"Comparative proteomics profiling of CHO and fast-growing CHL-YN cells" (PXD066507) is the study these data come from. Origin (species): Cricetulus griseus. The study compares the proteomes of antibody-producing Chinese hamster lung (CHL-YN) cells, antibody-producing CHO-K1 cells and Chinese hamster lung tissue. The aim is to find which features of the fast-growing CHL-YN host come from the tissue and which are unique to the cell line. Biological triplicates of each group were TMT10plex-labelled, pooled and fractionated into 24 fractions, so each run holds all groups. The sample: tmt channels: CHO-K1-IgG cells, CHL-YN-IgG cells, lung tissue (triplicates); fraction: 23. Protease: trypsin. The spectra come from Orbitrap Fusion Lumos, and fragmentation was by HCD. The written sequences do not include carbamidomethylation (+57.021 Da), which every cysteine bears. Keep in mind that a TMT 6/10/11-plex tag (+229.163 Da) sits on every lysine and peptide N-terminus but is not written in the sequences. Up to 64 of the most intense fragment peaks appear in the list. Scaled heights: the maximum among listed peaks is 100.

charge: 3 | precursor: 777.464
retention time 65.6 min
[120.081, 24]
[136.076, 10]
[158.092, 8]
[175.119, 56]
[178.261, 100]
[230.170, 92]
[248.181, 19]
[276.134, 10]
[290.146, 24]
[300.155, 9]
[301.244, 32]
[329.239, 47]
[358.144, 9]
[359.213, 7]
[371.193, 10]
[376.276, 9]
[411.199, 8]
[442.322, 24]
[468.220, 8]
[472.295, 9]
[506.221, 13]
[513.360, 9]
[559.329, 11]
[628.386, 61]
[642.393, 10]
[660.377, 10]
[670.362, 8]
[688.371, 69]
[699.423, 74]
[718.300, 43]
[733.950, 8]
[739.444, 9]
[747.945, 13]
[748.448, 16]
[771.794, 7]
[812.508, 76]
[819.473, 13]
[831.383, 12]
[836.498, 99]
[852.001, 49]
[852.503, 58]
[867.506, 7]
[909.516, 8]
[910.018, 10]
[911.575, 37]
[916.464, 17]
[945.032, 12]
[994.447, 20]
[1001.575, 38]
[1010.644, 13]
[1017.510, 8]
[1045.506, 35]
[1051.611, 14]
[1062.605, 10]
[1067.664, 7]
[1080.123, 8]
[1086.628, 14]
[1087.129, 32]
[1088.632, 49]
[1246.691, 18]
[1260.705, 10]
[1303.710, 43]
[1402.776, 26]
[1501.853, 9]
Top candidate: VLADALVVGPSSRPPPGLSLR
Assignment confidence: secure
Formula: C102[13C]4H181N28[15N]O29; Calculated mass: 2329.3685 Da; Stretches of unproven order: P10-R13, P16-L20
Fragment annotation:
[120.081, 24] = ?
[136.076, 10] = ?
[158.092, 8] = y1-NH3+
[175.119, 56] = y1+
[178.261, 100] = ?
[230.170, 92] = whole tag
[248.181, 19] = ?
[276.134, 10] = ?
[290.146, 24] = ?
[300.155, 9] = internal LAD
[301.244, 32] = a1+
[329.239, 47] = b1+
[358.144, 9] = ?
[359.213, 7] = ?
[371.193, 10] = internal LADA
[376.276, 9] = ?
[411.199, 8] = ?
[442.322, 24] = b2+
[468.220, 8] = ?
[472.295, 9] = ?
[506.221, 13] = ?
[513.360, 9] = b3+
[559.329, 11] = ?
[628.386, 61] = b4+
[642.393, 10] = y6+
[660.377, 10] = ?
[670.362, 8] = ?
[688.371, 69] = ?
[699.423, 74] = b5+
[718.300, 43] = ?
[733.950, 8] = ?
[739.444, 9] = y7+
[747.945, 13] = b13++
[748.448, 16] = b13++ M+1
[771.794, 7] = prec-NH3+++
[812.508, 76] = b6+
[819.473, 13] = y8-NH3+
[831.383, 12] = ?
[836.498, 99] = y8+
[852.001, 49] = y17++
[852.503, 58] = y17++ M+1
[867.506, 7] = ?
[909.516, 8] = y18++
[910.018, 10] = y18++ M+1
[911.575, 37] = b7+
[916.464, 17] = ?
[945.032, 12] = y19++
[994.447, 20] = ?
[1001.575, 38] = y20++
[1010.644, 13] = b8+
[1017.510, 8] = ?
[1045.506, 35] = ?
[1051.611, 14] = ?
[1062.605, 10] = y10-NH3+
[1067.664, 7] = b9+
[1080.123, 8] = ?
[1086.628, 14] = ?
[1087.129, 32] = ?
[1088.632, 49] = ?
[1246.691, 18] = y12-NH3+
[1260.705, 10] = ?
[1303.710, 43] = y13-NH3+
[1402.776, 26] = y14-NH3+
[1501.853, 9] = y15-NH3+